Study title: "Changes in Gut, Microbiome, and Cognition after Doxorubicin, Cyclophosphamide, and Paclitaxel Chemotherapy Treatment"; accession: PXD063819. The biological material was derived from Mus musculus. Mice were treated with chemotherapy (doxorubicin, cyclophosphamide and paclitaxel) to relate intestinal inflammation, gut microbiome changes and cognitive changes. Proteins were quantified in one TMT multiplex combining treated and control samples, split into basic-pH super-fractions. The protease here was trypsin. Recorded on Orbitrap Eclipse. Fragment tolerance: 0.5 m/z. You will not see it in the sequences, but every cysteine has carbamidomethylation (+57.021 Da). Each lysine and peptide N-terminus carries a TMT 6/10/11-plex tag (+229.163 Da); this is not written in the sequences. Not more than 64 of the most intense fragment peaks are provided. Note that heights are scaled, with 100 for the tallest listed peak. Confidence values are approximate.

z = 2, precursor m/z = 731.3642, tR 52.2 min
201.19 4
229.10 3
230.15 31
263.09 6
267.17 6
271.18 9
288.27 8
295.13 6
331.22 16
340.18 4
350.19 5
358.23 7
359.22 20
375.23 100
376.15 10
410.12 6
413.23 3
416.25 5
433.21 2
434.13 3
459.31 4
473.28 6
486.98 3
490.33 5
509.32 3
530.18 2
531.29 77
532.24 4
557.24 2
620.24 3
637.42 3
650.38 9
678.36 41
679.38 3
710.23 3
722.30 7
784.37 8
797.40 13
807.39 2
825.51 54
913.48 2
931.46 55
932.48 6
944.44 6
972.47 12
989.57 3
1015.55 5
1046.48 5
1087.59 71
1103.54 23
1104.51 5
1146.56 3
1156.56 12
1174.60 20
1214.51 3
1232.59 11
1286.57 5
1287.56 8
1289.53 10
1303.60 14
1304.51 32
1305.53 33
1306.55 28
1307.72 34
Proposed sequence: EGDFFFDSLR (0.99)
Mods: only the fixed ones; Formula: C65[13C]4H97N14[15N]O20; Precursor mass error: -0.0 ppm; Cleavages seen: 9 of 9; From protein: Unconventional myosin-VIIb (Myo7b, Q99MZ6); Taxon: Mus musculus; Precursor neutral mass: 1460.714 Da; Order not shown by the fragments: none
Fragment matches: 288.27 = y2 +LR, 375.23 = y3 +S, 490.33 = y4 +D, 637.42 = y5 +F, 784.37 = y6 +F, 931.46 = y7 +F, 1046.48 = y8 +D, 1103.54 = y9 +G, 359.22 = b1 +E, 416.25 = b2 +G, 531.29 = b3 +D, 678.36 = b4 +F, 825.51 = b5 +F, 972.47 = b6 +F, 1087.59 = b7 +D, 1174.60 = b8 +S, 1287.56 = b9 +L, 271.18 = y2-NH3, 358.23 = y3-NH3, 473.28 = y4-NH3, 620.24 = y5-NH3, 913.48 = y7-H2O, 807.39 = b5-H2O, 1156.56 = b8-H2O, 331.22 = a1, 650.38 = a4, 797.40 = a5, 1146.56 = a8, 376.15 = y3 isotope, 532.24 = b3 isotope, 679.38 = b4 isotope, 932.48 = y7 isotope, 1104.51 = y9 isotope